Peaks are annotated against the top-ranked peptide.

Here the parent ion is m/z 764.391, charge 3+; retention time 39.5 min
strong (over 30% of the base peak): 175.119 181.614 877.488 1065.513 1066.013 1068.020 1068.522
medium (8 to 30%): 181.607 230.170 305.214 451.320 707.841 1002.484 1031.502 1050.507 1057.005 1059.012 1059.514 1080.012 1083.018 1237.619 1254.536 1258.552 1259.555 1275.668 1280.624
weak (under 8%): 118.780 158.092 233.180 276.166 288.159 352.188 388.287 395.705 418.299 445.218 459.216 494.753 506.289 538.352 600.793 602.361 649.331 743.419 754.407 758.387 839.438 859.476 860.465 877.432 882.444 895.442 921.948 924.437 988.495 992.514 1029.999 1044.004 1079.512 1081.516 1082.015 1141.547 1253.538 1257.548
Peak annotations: 158.09 is y1-NH3; 175.12 is y1; 305.21 is intact tag; 506.29 is b3; 602.36 is y6; 649.33 is y12++; 758.39 is prec-H2O+++; 859.48 is y8-H2O; 860.47 is y8-NH3; 877.43 is b7-H2O; 877.49 is y8; 895.44 is b7; 921.95 is y18++; 1280.62 is y12-NH3
Match: (+304.21)-GSGSQSSVPSVDQFTGVGIR and a sodium ion in place of a proton (+21.982 Da), position not fixed by the fragments
Confidence: weak
Neutral mass: 2290.151 Da

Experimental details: Taxonomy: Homo sapiens. Digestion protease: trypsin. The measurements used Orbitrap Eclipse as the mass spectrometer and HCD for fragmentation.